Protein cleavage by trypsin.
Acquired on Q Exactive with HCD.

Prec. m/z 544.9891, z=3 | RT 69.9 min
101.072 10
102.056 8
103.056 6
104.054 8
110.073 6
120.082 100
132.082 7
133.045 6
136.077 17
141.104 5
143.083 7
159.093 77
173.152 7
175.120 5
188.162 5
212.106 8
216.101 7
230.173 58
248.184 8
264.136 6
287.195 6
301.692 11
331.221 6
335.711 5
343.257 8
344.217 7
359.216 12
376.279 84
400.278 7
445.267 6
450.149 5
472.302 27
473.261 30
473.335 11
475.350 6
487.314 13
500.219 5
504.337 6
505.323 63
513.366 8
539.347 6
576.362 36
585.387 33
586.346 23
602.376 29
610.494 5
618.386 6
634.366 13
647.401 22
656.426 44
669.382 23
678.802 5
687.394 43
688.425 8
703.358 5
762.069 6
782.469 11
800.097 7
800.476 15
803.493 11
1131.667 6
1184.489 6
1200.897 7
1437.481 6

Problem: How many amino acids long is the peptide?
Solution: Number of residues: 10.

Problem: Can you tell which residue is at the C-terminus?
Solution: Lysine (K)

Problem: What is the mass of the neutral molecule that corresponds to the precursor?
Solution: 1631.945 Da, which is the difference m/z − 1.00728 multiplied by 3.

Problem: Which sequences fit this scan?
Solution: (tmt)-NEITIWAAEK(tmt) (prob. 0.99)

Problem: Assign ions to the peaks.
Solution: y1 (376.28), immonium W (159.09), y2 (505.32), whole tag (230.17), b4 (687.39), y3 (576.36), b2 (473.26), b4-H2O (669.38), b3 (586.35), y4 (647.40), b5 (800.48), y2-H2O (487.31), b5-H2O (782.47), immonium E (102.06), internal AA (143.08), b1 (344.22), a2 (445.27)

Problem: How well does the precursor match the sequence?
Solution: With a calculated m/z of 544.9836, the error comes to +10.2 ppm.